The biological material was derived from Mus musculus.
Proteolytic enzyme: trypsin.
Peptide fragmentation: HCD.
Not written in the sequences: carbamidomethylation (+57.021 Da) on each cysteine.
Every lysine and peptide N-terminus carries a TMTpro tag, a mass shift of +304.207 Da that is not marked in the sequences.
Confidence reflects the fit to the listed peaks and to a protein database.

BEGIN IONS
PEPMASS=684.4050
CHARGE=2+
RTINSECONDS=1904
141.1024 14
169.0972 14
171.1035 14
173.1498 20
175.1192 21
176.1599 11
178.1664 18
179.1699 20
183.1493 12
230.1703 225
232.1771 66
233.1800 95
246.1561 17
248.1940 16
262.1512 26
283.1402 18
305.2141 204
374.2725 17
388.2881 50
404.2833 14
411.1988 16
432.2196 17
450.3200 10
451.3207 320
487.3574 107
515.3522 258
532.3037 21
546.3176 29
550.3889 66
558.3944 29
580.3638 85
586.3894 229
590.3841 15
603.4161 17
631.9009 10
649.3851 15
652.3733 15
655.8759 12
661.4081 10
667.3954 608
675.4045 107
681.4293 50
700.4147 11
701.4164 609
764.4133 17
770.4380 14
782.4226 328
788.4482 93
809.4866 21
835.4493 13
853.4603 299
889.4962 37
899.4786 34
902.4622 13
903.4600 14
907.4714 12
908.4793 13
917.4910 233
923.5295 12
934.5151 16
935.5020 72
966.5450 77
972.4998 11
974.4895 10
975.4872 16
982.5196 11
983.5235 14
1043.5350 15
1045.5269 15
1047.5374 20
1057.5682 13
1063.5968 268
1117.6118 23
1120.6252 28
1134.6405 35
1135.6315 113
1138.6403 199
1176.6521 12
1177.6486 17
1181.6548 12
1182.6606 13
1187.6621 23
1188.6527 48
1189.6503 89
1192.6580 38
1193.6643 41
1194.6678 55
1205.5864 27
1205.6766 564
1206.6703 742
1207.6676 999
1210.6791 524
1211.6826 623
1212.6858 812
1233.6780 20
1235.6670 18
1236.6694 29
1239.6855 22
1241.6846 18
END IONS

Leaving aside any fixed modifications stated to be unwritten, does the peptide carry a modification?
None.

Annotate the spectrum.
whole tag	305.2141
a1	374.2725
y1	451.3207
a2	487.3574
b2	515.3522
a3	558.3944
y2	580.3638
b3	586.3894
y3-18	649.3851
y3	667.3954
precursor-18^2	675.4045
b4	701.4164
y4-18	764.4133
b5-18	770.4380
y4	782.4226
b5	788.4482
y5-18	835.4493
y5	853.4603
a6	889.4962
b6-18	899.4786
b6	917.4910
y6	966.5450

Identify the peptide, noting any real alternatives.
PLADSEK, probability 99%

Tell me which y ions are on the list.
y1, y2, y3, y4, y5 and y6.

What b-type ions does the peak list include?
b2, b3, b4, b5 and b6.

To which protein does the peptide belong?
AP-3 complex subunit delta-1 (Ap3d1, O54774), residues 805 to 811.

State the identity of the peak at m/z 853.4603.
The peak at m/z 853.4603 belongs to y5, i.e. the last 5 residues (ADSEK), charge 1+.